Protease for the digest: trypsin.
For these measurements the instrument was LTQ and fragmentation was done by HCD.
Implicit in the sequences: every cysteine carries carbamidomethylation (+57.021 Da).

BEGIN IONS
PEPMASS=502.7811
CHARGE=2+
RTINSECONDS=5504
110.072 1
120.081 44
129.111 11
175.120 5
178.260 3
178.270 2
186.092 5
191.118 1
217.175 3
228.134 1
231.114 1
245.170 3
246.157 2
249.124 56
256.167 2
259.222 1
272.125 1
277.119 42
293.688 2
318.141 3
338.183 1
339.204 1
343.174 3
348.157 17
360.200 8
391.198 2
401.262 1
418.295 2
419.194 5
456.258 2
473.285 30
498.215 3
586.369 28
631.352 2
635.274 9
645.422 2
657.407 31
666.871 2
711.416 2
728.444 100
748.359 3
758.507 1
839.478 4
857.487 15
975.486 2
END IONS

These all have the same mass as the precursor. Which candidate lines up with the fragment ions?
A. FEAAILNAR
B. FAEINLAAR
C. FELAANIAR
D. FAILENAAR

Answer: A (FEAAILNAR). The b and y ion matches total 12 for A, 5 for B, 6 for C and 3 for D.

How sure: 0.99
Peak identities:
immonium F 120.08
y_1 175.12
int(LN) 228.13
y_2 246.16
a_2 249.12
int(AAI) 256.17
int(EAA) 272.13
b_2 277.12
y_5^2 293.69
y_3-NH3 343.17
b_3 348.16
y_3 360.20
a_4 391.20
b_4 419.19
y_4-NH3 456.26
y_4 473.29
y_5 586.37
y_6 657.41
y_7-NH3 711.42
y_7 728.44
y_8-H2O 839.48
y_8 857.49